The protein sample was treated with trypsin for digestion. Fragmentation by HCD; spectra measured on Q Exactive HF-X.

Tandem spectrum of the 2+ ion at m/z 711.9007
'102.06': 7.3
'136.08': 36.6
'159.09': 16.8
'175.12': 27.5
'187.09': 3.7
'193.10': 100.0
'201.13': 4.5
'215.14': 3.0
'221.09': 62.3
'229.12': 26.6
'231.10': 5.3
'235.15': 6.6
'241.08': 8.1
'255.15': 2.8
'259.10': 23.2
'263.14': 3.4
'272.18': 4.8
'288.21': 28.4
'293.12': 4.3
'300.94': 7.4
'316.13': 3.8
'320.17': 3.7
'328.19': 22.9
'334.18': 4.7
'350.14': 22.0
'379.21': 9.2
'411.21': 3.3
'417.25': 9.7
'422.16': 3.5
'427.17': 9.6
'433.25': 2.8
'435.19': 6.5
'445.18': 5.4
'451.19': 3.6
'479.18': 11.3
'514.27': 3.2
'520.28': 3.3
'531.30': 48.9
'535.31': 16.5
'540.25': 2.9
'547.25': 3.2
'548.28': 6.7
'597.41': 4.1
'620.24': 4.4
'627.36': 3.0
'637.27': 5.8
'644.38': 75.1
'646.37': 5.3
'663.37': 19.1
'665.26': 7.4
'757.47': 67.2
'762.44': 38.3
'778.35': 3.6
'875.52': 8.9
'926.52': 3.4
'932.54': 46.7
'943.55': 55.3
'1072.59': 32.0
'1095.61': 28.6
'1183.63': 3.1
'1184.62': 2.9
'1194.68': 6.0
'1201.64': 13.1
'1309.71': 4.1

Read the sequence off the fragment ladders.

Precursor neutral mass is 1421.787 Da (m/z 711.9007, charge state 2+).

y ions read from the C-terminal end; the starting point is water plus a proton (19.018):
y1 175.12: +156.10 = R
y3 379.21: +204.09 = a gap that fits F + G (order open)
y? 535.31: +156.10 = a gap that fits R, or G + V (order open)
y? 663.37: +128.06 = Q
y? 762.44: +99.07 = V
y? 875.52: +113.08 = L/I
y? 932.54: +57.02 = G
y? 1095.61: +163.07 = Y
y? 1194.68: +99.07 = V
y? 1309.71: +115.03 = D
Remaining mass between the last y ion and MH+: 113.08 = L/I

b series, N-terminal end first, starting from the mass of a proton (1.007):
b2 229.12: +228.11 = a gap that fits D + L/I, or E + V, or M + P (order open)
b3 328.19: +99.07 = V
b5 548.28: +220.09 = a gap that fits G + Y (order open)

Together the steps give LDVYGLVQ[156.10 Da][204.09 Da]R, with each open stretch written as its mass. L stands for leucine or isoleucine, which have the same mass.

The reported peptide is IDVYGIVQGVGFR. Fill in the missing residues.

GV accounts for the 156.10 gap (calc. 156.090).
GF accounts for the 204.09 gap (calc. 204.090).
The peptide's calculated mass is 1421.767 Da.

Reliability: 99%
Identified fragments: 932.54 y9 | 762.44 y7 | 136.08 imm. Y | 1095.61 y10 | 175.12 y1 | 229.12 b2 | 328.19 b3 | 663.37 y6 | 535.31 y5 | 379.21 y3 | 875.52 y8 | 548.28 b5 | 435.19 internal DVYG | 1194.68 y11 | 201.13 a2 | 1309.71 y12 | 320.17 internal VYG | 520.28 a5 | 433.25 internal VYGI